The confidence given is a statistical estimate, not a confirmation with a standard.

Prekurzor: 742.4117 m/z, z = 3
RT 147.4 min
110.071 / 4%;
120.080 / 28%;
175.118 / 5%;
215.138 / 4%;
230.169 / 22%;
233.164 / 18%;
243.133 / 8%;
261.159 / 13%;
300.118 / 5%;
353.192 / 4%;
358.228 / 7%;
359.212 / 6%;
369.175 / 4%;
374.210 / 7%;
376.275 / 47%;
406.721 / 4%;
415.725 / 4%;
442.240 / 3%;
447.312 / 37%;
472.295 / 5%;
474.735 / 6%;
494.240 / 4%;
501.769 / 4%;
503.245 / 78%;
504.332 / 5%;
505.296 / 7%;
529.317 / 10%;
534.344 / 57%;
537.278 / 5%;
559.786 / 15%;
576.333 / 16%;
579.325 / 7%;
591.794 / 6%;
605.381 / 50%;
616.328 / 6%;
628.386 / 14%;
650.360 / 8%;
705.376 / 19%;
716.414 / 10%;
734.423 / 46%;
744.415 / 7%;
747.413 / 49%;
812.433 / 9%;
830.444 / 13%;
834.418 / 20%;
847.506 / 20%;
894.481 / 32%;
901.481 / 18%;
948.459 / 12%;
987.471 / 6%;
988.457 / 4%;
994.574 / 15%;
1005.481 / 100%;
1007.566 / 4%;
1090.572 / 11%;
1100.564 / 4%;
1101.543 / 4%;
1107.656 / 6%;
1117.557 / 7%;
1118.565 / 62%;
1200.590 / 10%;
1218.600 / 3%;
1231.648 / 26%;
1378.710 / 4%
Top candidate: (+229.16)-QFAEENGLLFLEASAK(+229.16)
Chance of being right: 99%
Chemical formula: C96[13C]8H163N21[15N]2O30
Bond coverage: 15 of 15
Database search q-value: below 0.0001
Observed mass: 2224.213 Da
Residues whose order the peaks leave open: none
Annotation: immonium F (120.080) | int(LE-CO) (215.138) | whole tag (230.169) | int(LF-CO) (233.164) | int(LE) (243.133) | int(LF) (261.159) | b1 (358.228) | y1 (376.275) | y2 (447.312) | b2 (505.296) | y3 (534.344) | b3 (576.333) | y4 (605.381) | b4 (705.376) | y5-H2O (716.414) | y5 (734.423) | b5 (834.418) | y6 (847.506) | b6 (948.459) | b7-H2O (987.471) | b7-NH3 (988.457) | y7 (994.574) | b7 (1005.481) | a8 (1090.572) | b8-H2O (1100.564) | b8-NH3 (1101.543) | y8 (1107.656) | b8 (1118.565) | b9 (1231.648) | b10 (1378.710)

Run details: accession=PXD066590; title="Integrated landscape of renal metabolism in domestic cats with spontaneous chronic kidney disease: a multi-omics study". Species sampled: Felis catus. The sample: material: kidney cortex. Digestion enzyme: trypsin. The data come from Orbitrap Fusion Lumos.